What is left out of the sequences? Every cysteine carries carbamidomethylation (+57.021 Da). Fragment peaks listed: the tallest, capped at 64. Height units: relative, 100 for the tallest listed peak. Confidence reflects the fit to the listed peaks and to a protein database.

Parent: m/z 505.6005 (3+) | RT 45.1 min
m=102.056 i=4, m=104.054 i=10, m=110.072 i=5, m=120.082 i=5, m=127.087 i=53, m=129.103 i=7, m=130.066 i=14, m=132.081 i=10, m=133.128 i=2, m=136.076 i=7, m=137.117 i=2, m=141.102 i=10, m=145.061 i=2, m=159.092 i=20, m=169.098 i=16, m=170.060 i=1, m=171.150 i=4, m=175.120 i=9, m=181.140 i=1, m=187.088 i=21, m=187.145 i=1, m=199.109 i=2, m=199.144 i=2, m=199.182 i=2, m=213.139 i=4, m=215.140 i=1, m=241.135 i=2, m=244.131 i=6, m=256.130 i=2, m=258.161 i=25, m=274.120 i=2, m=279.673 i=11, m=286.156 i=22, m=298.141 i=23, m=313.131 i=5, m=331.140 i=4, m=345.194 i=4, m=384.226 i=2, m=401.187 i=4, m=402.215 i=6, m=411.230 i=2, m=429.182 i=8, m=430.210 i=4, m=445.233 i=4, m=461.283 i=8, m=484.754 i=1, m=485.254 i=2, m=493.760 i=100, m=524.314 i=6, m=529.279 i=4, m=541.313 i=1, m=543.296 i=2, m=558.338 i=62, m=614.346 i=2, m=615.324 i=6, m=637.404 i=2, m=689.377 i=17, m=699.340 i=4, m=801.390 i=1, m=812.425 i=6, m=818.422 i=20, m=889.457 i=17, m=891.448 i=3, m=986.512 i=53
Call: VWSGVPAEMPGTKR
Confidence in the match: firm
Calculated mass: 1513.7711 Da; Precursor error: +5.6 ppm; Explained intensity: 73%; Backbone bonds with an ion: 9 of 13; Taxon: Homo sapiens; Precursor neutral mass: 1513.780 Da; Residues the ladder does not order: V1-W2, S3-G4, G11-K13
Matched peaks: 102.056 E immonium; 104.054 M immonium; 141.102 int(PA-28); 145.061 int(SG); 159.092 W immonium; 169.098 int(PA); 175.120 y_1; 244.131 int(SGV); 256.130 int(PGT); 258.161 a_2; 274.120 int(WS); 279.673 y_5^2; 286.156 b_2; 298.141 int(PAE); 313.131 int(WSG-18); 331.140 int(WSG); 345.194 y_6^2; 384.226 int(PGTK); 402.215 a_4; 429.182 int(PAEM); 430.210 b_4; 445.233 y_8^2; 461.283 y_4; 484.754 y_9-18^2; 493.760 y_9^2; 529.279 b_5; 541.313 y_5-17; 543.296 y_10^2; 558.338 y_5; 615.324 y_12^2; 689.377 y_6; 801.390 y_7-17; 818.422 y_7; 889.457 y_8; 986.512 y_9

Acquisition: The analysed material came from Homo sapiens. Recorded for this sample: extract: whole proteome; method: triplex SILAC (light/medium/heavy), basic reversed-phase fractionation, Q Exactive; silac mix: light DMSO, medium lenalidomide 1 uM, heavy lenalidomide 10 uM; fraction: 13. Digestion of the proteins employed trypsin. Fragmentation mode: HCD.